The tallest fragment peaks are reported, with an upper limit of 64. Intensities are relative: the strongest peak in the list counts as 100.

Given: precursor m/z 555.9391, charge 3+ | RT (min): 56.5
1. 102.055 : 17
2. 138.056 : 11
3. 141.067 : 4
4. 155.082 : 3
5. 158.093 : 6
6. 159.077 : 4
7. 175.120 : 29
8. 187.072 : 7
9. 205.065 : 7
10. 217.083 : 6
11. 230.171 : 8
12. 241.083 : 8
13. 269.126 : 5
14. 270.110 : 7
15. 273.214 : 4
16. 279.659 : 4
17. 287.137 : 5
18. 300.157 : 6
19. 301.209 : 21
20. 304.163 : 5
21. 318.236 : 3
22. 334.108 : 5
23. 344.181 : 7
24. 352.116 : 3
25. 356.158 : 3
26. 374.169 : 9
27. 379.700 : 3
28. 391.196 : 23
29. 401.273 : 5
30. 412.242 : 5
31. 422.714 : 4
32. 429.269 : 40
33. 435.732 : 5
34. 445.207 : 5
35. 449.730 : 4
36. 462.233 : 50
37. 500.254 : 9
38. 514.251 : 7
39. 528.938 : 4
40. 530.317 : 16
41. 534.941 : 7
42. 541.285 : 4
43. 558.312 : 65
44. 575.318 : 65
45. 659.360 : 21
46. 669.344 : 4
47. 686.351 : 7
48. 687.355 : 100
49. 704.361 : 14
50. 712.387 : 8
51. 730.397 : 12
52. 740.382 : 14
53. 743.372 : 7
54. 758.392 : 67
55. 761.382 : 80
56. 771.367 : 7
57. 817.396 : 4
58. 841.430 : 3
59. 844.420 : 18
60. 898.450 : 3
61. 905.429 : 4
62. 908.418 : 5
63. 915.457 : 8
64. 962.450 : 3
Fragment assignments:
- 687.355: b4
- 761.382: y7
- 758.392: b5
- 575.318: y5
- 558.312: b3
- 462.233: y4
- 429.269: b2
- 175.120: y1
- 391.196: y3
- 659.360: a4
- 301.209: b1
- 844.420: y8-CH4SO
- 102.055: immonium E
- 530.317: a3
- 704.361: y6
- 740.382: b5-H2O
- 730.397: a5
- 374.169: y3-NH3
- 230.171: tag ion
- 915.457: y9-CH4SO
- 205.065: internal-M[+15.9949]G
- 743.372: y7-H2O
- 686.351: y6-H2O
- 187.072: internal-GE
- 158.093: y1-NH3
- 217.083: internal-SE
- 300.157: internal-GEL
- 908.418: y8
- 445.207: y4-NH3
- 334.108: internal-M[+15.9949]GE
- 401.273: a2
- 304.163: y2
- 287.137: y2-NH3
- 412.242: b2-NH3
- 159.077: internal-AS
- 141.067: internal-AS-H2O
- 273.214: a1
- 905.429: b6
- 669.344: b4-H2O
- 541.285: b3-NH3
- 898.450: b7-CH4SO
- 841.430: b6-CH4SO
- 962.450: b7
Call: [+229.1629]-AQEEAM[+15.9949]GELASER
Posterior probability: 0.99
Modified residues: a TMT 6/10/11-plex tag on the N-terminus and oxidation on M6; Formula: C64[13C]4H113N18[15N]O27S; Calculated monoisotopic mass: 1664.7879 Da; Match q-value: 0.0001; Organism: Desulfitobacterium hafniense; Measured neutral mass: 1664.795 Da; Residues whose order the peaks leave open: none

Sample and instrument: The sample derives from Desulfitobacterium hafniense DCB-2. Sample conditions: strain: DCB-2; material: cells; extract: OFF-Gel peptide fraction; fraction: 01. Proteins were digested with trypsin. The peptide ions were fragmented by HCD; the mass spectrometer was Orbitrap Fusion Lumos.